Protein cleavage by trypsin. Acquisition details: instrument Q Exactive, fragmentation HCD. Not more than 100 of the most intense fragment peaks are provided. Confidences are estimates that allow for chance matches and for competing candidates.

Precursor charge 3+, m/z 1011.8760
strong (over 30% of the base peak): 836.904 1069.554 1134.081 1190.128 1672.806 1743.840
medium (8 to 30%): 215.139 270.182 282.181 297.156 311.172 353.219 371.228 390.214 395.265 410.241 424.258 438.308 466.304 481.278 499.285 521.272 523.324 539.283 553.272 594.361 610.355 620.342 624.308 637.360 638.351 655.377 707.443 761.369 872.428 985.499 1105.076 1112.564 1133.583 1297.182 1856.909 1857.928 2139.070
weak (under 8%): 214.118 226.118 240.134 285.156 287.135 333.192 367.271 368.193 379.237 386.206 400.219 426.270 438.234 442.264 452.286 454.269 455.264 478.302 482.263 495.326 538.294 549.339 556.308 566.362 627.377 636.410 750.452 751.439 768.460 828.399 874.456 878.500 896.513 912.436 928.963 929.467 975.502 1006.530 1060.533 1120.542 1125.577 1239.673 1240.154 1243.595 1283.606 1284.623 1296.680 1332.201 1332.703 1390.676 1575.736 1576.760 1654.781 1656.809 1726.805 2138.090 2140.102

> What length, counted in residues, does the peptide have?
29 amino acid residues.

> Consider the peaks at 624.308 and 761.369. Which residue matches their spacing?
The spacing comes out at 137.061. That corresponds to histidine (H), residue mass 137.059.

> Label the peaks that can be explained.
{"333.192": "y2 +WK", "390.214": "y3 +G", "553.272": "y4 +Y", "624.308": "y5 +A", "761.369": "y6 +H", "874.456": "y7 +L", "975.502": "y8 +T", "1112.564": "y9 +H", "1243.595": "y10 +M", "1390.676": "y11 +F", "1575.736": "y13 +GQ", "1672.806": "y14 +P", "836.904": "y14^2", "1743.840": "y15 +A", "872.428": "y15^2", "1856.909": "y16 +L", "928.963": "y16^2", "985.499": "y17^2 +L", "2138.090": "y19 +PA", "1069.554": "y19^2", "1105.076": "y20^2 +A", "1133.583": "y21^2 +G", "1190.128": "y22^2 +L", "1239.673": "y23^2 +V", "1296.680": "y24^2 +N", "1332.201": "y25^2 +A", "270.182": "b3 +GVL", "371.228": "b4 +T", "442.264": "b5 +A", "556.308": "b6 +N", "655.377": "b7 +V", "768.460": "b8 +L", "896.513": "b10 +GA", "1654.781": "y14-18", "828.399": "y14-17^2", "1726.805": "y15-17", "1060.533": "y19-18^2", "353.219": "b4-18", "424.258": "b5-18", "538.294": "b6-18", "539.283": "b6-17", "637.360": "b7-18", "638.351": "b7-17", "750.452": "b8-18", "751.439": "b8-17", "878.500": "b10-18", "214.118": "internal NV", "215.139": "internal LT", "226.118": "internal GAP", "240.134": "internal APA", "282.181": "internal PAL", "285.156": "internal ANV", "287.135": "internal TAN", "297.156": "internal GAPA", "386.206": "internal TANV", "395.265": "internal PALL", "400.219": "internal LTAN", "466.304": "internal PALLA", "929.467": "y16^2 iso1", "1134.081": "y21^2 iso1", "1297.182": "y24^2 iso1", "1332.703": "y25^2 iso1", "1857.928": "y16 iso1"}

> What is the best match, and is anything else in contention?
GVLTANVLGAPALLAPGQFMHTLHAYGWK
Assignment confidence: 99%

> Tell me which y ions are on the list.
y2, y3, y4, y5, y6, y7, y8, y9, y10, y11, y13, y14, y15, y16, y17, y19, y20, y21, y22, y23, y24 and y25.